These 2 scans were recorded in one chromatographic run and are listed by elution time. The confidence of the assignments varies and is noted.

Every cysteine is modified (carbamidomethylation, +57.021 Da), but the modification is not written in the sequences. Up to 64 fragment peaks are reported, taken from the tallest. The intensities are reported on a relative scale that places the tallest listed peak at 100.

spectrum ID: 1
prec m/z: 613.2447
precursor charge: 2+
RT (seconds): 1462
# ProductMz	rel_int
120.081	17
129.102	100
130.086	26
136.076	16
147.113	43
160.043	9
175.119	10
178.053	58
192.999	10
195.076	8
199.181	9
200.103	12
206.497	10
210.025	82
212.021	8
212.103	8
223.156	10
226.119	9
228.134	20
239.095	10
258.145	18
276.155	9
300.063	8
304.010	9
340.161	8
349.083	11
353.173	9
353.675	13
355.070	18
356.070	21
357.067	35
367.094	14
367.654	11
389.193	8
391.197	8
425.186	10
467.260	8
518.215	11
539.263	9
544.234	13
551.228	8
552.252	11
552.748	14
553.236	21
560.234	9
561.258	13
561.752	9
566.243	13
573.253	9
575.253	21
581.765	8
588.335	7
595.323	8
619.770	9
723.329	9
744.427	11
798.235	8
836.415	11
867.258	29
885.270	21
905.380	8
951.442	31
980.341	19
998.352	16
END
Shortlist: unidentified

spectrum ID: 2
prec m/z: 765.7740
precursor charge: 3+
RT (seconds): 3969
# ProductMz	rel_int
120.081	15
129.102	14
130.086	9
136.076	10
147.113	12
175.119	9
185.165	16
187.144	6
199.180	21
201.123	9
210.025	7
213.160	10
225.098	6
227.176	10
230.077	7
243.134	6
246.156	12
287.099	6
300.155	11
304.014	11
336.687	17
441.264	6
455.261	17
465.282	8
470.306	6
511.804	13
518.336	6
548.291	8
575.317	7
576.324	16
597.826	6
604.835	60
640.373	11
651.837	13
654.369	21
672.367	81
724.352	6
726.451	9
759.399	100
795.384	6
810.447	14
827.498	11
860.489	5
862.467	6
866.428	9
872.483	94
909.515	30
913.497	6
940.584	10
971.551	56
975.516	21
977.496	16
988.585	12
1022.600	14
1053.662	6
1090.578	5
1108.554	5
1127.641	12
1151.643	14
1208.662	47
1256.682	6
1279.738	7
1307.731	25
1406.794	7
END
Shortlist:
1) VPQVSTPTLVEVSRNLGKVGSK [0.60]
Peak labels: 147.11 y1, 518.34 y5, 810.45 b8, 1022.60 b10, 1151.64 b11, 129.10 y1-H2O, 130.09 y1-NH3, 940.58 y9-H2O

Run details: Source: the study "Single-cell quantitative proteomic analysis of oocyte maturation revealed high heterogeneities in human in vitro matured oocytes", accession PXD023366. Origin (species): Homo sapiens. Recorded for this sample: material: oocyte (single cell); time: metaphase II; treatment: in vitro maturation. Proteolytic enzyme: trypsin. How were the spectra acquired? On Q Exactive HF, using HCD.